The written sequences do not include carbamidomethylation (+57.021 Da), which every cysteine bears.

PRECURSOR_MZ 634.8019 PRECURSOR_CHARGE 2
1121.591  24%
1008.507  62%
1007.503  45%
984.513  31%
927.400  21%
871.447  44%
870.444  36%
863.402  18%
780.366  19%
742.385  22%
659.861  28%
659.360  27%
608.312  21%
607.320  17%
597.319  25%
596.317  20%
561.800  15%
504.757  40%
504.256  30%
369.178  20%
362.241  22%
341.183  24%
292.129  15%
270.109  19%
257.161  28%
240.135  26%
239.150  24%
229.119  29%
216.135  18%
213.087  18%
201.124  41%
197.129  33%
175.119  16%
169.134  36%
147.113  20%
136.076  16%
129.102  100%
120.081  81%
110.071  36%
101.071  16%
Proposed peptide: not identified
Precursor neutral mass: 1267.589 Da

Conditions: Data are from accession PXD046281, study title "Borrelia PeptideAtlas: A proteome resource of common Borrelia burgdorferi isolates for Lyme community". Material from Borreliella burgdorferi was analysed.